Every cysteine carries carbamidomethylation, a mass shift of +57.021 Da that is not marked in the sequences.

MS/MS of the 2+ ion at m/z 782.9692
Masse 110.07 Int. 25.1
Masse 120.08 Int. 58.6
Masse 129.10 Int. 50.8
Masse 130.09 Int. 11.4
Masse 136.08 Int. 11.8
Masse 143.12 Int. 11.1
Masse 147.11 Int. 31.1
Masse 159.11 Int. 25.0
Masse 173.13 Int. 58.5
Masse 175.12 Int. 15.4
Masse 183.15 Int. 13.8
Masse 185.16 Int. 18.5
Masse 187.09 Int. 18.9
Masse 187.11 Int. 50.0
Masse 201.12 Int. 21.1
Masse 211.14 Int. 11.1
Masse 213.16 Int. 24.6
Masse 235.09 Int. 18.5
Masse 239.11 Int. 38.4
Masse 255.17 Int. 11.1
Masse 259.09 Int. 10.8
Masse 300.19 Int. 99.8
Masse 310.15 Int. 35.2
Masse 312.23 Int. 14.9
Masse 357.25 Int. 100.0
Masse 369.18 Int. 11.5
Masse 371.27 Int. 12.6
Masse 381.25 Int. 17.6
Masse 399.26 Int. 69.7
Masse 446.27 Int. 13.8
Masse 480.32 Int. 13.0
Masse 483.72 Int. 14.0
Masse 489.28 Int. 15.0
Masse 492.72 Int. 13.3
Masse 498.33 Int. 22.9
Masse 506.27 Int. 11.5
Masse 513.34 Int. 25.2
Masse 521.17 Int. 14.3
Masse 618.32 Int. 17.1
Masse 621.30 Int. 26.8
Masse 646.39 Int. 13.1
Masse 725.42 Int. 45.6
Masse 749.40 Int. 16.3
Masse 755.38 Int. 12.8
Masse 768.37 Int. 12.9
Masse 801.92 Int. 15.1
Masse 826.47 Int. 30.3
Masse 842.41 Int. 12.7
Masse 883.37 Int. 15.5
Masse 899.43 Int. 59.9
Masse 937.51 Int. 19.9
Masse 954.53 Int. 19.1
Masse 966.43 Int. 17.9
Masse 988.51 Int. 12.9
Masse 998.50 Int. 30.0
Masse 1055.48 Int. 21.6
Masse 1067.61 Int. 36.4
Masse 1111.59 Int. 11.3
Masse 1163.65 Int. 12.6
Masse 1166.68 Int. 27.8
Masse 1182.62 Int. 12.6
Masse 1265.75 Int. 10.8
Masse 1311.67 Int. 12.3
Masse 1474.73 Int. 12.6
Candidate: SVIVVLQTPDGVPIK (99%)
Monoisotopic mass: 1563.9236 Da; Backbone bonds with an ion: 10 of 14; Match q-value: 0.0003; Measured neutral mass: 1563.924 Da
Interpreted peaks:
mz,ion
129.10,y1-H2O
130.09,y1-NH3
147.11,y1
159.11,a2
183.15,internal-PI-CO
185.16,internal-VI-CO
187.11,b2
211.14,internal-PI
213.16,internal-VI
300.19,b3
312.23,internal-VIV
357.25,y3
369.18,internal-PDGV
371.27,a4
381.25,b4-H2O
399.26,b4
480.32,b5-H2O
498.33,b5
513.34,y5
725.42,y7
826.47,y8
937.51,y9-NH3
954.53,y9
1067.61,y10
1166.68,y11
1265.75,y12

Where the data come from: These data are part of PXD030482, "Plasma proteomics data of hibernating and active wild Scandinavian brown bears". Organism of origin: Ursus arctos arctos. Conditions of this sample: material: blood plasma (EDTA); extract: 50K MWCO filter permeate. Protease used: trypsin. MS/MS on Q Exactive HF, fragmentation by HCD.